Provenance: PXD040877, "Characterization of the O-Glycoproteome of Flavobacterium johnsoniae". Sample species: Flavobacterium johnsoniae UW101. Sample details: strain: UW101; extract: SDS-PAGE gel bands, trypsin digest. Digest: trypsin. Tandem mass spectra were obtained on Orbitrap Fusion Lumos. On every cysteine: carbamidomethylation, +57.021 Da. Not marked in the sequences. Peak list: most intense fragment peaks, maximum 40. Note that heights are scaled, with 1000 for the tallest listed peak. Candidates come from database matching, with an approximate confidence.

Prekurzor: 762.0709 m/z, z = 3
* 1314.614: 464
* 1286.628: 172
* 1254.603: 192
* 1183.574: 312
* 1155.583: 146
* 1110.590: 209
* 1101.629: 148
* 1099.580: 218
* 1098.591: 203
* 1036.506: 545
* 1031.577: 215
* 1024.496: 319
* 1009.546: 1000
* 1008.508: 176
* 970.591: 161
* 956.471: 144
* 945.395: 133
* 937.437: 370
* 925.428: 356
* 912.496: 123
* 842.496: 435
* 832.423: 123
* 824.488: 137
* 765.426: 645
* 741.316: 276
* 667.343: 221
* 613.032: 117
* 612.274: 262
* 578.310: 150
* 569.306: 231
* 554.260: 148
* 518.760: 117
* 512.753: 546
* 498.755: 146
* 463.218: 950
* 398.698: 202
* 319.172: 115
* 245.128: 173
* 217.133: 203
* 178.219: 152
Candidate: NERPDEPVVFMKPDSAVLLK
P(correct): 0.90
Other possibilities: none found
Theoretical neutral mass: 2283.1933 Da; Share of listed intensity explained: 35%; Bonds covered: 8 of 19; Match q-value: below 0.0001; Precursor neutral mass: 2283.191 Da; Residues the ladder does not order: N1-D5, P7-V8, P13-V17, L18-K20
Interpreted peaks: 518.76 = b(9)²⁺, 612.27 = b(5), 741.32 = b(6), 824.49 = y(8)-H2O, 842.50 = y(8), 937.44 = b(8), 956.47 = b(17)²⁺, 970.59 = y(9), 1008.51 = a(9), 1036.51 = b(9), 1101.63 = y(10), 1155.58 = a(10), 1183.57 = b(10), 1286.63 = a(11), 1314.61 = b(11)
Likely also present: AAHHHIEEVFTPFPVHGLDK, charge 3, m/z 761.06; its peaks: 554.26 = b(5), 569.31 = y(5), 667.34 = b(6), 765.43 = y(7), 912.50 = y(8), 925.43 = b(8), 1009.55 = y(9), 1024.50 = b(9), 1110.59 = y(10)